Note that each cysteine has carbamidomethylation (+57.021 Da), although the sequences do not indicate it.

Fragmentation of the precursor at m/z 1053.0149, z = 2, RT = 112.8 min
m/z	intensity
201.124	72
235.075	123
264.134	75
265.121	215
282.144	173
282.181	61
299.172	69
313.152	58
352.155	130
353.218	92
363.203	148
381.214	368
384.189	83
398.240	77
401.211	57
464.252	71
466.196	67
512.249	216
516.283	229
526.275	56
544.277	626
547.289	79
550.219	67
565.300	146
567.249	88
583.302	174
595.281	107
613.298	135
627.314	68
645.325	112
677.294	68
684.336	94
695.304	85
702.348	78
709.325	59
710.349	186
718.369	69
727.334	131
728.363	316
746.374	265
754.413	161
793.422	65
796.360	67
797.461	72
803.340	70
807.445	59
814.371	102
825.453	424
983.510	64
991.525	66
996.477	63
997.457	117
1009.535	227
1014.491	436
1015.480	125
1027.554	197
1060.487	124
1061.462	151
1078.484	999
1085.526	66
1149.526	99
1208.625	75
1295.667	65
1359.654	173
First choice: TTPPSVYPLAPGSAAQTNSM[+15.9949]V
Confidence: probable
Modifications: oxidation on M20
Elemental formula: C91H145N23O32S
Error: +0.3 ppm
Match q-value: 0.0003
Measured neutral mass: 2104.015 Da
Specificity: one end was not made by the enzyme
Interpreted peaks:
201.124 → y2-CH4SO
265.121 → y2
282.144 → b3-H2O
282.181 → internal-PLA
313.152 → internal-APGS
352.155 → y3
381.214 → internal-PPSV
384.189 → internal-PGSAA
466.196 → y4
512.249 → internal-PGSAAQ
544.277 → internal-PPSVY
550.219 → y5-NH3
565.300 → b6-H2O
567.249 → y5
583.302 → b6
677.294 → y6-H2O
695.304 → y6
702.348 → y7-CH4SO
728.363 → b7-H2O
746.374 → b7
1009.535 → b10-H2O
1014.491 → y11-CH4SO
1027.554 → b10
1060.487 → y11-H2O
1061.462 → y11-NH3
1078.484 → y11
1085.526 → y12-CH4SO
1149.526 → y12
1295.667 → y14-CH4SO
1359.654 → y14

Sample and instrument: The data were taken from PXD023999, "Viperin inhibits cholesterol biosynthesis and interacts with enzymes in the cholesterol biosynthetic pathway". The sample was taken from Homo sapiens. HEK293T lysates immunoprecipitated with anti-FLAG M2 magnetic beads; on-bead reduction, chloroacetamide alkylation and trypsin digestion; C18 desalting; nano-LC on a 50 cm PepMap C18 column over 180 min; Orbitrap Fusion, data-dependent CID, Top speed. Conditions of this sample: strain: HEK293T; material: cells; genotype: 3x-FLAG-viperin overexpression; treatment: anti-FLAG pull-down; extract: anti-FLAG immunoprecipitation. Protease for the digest: trypsin. Note that the data were acquired on Orbitrap Fusion with HCD fragmentation.